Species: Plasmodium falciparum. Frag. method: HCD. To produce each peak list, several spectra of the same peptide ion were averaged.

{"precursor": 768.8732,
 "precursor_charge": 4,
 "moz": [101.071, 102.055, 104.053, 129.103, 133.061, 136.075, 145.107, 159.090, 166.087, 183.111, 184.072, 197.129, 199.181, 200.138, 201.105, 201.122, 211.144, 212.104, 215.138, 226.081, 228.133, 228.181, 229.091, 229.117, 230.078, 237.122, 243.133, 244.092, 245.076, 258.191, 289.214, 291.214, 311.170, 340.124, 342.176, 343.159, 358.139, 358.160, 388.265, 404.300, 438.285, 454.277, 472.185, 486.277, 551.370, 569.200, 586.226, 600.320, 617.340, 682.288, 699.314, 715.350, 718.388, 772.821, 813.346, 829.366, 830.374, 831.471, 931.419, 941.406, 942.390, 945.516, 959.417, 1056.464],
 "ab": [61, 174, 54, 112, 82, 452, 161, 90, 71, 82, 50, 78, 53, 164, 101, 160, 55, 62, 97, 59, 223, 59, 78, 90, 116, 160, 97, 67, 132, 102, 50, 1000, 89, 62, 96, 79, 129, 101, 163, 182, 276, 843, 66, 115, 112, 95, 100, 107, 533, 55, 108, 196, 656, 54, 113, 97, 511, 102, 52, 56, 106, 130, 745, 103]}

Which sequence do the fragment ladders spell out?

The precursor is at m/z 768.8732, its charge is 4+, and its neutral mass is 3071.464 Da.

y ions read from the C-terminal end; the starting point is water plus a proton (19.018):
y1 291.214: +272.196 = K(+144.10)
y2 454.277: +163.063 = Y
y3 617.340: +163.063 = Y
y4 718.388: +101.048 = T
y5 831.471: +113.083 = L/I
y6 945.516: +114.045 = N
The last y ion falls 2126.95 short of MH+, which corresponds to an open gap

With a proton (1.007) as the starting point, the b ladder from the N-terminus reads:
b1 258.191: +257.184 = L/I with the terminal +144.10
b3 486.277: +228.086 = perhaps M + P, or N + N (order unknown)
b4 600.320: +114.043 = N
b5 715.350: +115.030 = D
b6 830.374: +115.024 = D
b7 959.417: +129.043 = E
b8 1056.464: +97.047 = P

Joining the ladders at b 1056.464 and y 945.516: 1071.50 = an open gap

Sequence with mass gaps: (+144.10)-L<gap 228.086>NDDEP<gap 1071.50>NLTYYK(+144.10). L is written for L/I.

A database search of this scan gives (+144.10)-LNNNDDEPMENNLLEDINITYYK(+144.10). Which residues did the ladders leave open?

228.086: NN, 228.086 by calculation
1071.50: MENNLLEDI, 1071.491 by calculation
The whole peptide comes to 3071.464 Da, against 3071.464 measured.

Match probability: 0.99
Interpreted peaks: {"imm. E": 102.055, "imm. M": 104.053, "imm. Y": 136.075, "cleaved tag": 145.107, "int. IT-H2O": 197.129, "int. NL-CO": 200.138, "int. DI-CO": 201.122, "int. IT": 215.138, "int. EN-H2O": 226.081, "int. NL": 228.133, "int. NN": 229.091, "int. DI": 229.117, "int. ND": 230.078, "int. LE": 243.133, "int. EN": 244.092, "int. DE": 245.076, "b1": 258.191, "y1": 291.214, "int. NNL": 342.176, "int. DIN": 343.159, "int. EPM": 358.139, "int. LED": 358.160, "y2": 454.277, "int. PMEN": 472.185, "b3": 486.277, "int. PMENN": 586.226, "b4": 600.320, "y3": 617.340, "int. PMENNL": 699.314, "b5": 715.350, "y4": 718.388, "b6-NH3": 813.346, "b6": 830.374, "y5": 831.471, "a7": 931.419, "b7-H2O": 941.406, "b7-NH3": 942.390, "y6": 945.516, "b7": 959.417, "b8": 1056.464}